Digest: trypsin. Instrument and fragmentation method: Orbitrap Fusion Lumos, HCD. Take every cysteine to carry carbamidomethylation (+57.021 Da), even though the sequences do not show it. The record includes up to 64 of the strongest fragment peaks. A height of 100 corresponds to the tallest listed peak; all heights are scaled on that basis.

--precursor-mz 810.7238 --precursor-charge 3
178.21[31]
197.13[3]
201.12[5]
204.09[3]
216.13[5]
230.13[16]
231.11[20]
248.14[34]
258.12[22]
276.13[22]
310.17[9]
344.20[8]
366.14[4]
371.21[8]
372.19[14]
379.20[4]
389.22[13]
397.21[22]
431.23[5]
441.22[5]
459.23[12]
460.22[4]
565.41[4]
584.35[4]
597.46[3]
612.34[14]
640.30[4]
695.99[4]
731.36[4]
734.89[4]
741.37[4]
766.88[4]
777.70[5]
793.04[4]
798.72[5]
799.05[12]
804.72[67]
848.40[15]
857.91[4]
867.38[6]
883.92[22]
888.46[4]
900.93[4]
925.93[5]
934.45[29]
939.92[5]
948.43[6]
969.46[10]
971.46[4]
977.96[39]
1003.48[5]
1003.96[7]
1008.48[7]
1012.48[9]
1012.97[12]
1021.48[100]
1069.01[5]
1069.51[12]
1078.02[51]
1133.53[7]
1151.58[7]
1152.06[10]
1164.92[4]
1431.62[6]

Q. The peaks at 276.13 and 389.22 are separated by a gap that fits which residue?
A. Taking the difference yields 113.09, in agreement with leucine or isoleucine (L/I), residue mass 113.08.

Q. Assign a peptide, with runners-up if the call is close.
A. QFISSTAYNREGSTFESKSYK [0.99]

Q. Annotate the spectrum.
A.
  201.12 internal IS
  216.13 internal SK
  248.14 a2
  258.12 b2-H2O
  276.13 b2
  310.17 y2
  371.21 b3-H2O
  372.19 b3-NH3
  379.20 y3-H2O
  389.22 b3
  397.21 y3
  459.23 b4-NH3
  612.34 y5
  640.30 b11-H2O++
  741.37 y6
  766.88 y13++
  804.72 precursor-H2O+++
  848.40 y14++
  883.92 y15++
  888.46 y7
  900.93 b16-H2O++
  925.93 y16-NH3++
  934.45 y16++
  969.46 y17-NH3++
  977.96 y17++
  1008.48 b18-H2O++
  1012.48 b9
  1012.97 y18-NH3++
  1021.48 y18++
  1069.01 y19-H2O++
  1069.51 y19-NH3++
  1078.02 y19++
  1133.53 y10

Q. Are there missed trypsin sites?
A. After R10 and K18; 2 in total.

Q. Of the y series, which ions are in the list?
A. y2, y3, y5, y6, y7, y10, y13, y14, y15, y16, y17, y18 and y19.

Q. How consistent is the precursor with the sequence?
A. From the calculated m/z, 810.7239, an error of -0.1 ppm follows.